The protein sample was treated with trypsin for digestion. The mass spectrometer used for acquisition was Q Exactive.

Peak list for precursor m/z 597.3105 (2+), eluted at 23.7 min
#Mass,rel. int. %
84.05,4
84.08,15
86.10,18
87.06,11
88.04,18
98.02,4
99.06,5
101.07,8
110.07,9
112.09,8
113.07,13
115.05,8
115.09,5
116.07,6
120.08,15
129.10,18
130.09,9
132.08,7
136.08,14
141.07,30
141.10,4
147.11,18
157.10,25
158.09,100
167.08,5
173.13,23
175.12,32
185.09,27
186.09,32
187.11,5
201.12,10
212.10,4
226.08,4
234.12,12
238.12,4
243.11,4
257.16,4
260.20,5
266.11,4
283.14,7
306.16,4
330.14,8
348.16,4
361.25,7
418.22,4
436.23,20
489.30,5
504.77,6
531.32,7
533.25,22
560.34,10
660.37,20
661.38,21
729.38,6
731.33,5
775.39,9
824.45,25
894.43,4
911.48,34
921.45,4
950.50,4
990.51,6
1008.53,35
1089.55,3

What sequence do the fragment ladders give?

Precursor record: m/z 597.3105 | charge 2+ | neutral mass 1192.606 Da.

Starting from water plus a proton (19.018), the y series reads from the C-terminus:
y1 147.11: +128.09 = K
y2 260.20: +113.09 = L/I
y3 361.25: +101.05 = T
y4 489.30: +128.05 = Q
y5 560.34: +71.04 = A
y6 661.38: +101.04 = T
y7 824.45: +163.07 = Y
y8 911.48: +87.03 = S
y9 1008.53: +97.05 = P
Difference between MH+ and the last y ion: 185.08 = a gap consistent with A + N, or G + Q

Starting from a proton (1.007), the b series reads from the N-terminus:
b2 186.09: +185.08 = a gap consistent with A + N, or G + Q
b3 283.14: +97.05 = P

Reading, N- to C-terminus: <185.08>PSYTAQTLK (unresolved stretches are given as masses). Read L as L or I.

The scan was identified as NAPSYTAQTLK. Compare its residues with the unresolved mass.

185.08 Da is NA, whose residues add up to 185.080.
Total: 1192.609 Da calculated, 1192.606 Da from the precursor.

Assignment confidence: 99%
Peaks accounted for:
84.05,imm Q-NH3
84.08,imm K-NH3
86.10,imm L/I
87.06,a1
101.07,imm Q
129.10,y1-H2O
130.09,y1-NH3
136.08,imm Y
147.11,y1
157.10,internal PS-CO
158.09,a2
167.08,internal PS-H2O
185.09,internal PS
186.09,b2
260.20,y2
266.11,b3-NH3
283.14,b3
330.14,internal PSY-H2O
348.16,internal PSY
361.25,y3
489.30,y4
504.77,y9^2
560.34,y5
661.38,y6
824.45,y7
911.48,y8
1008.53,y9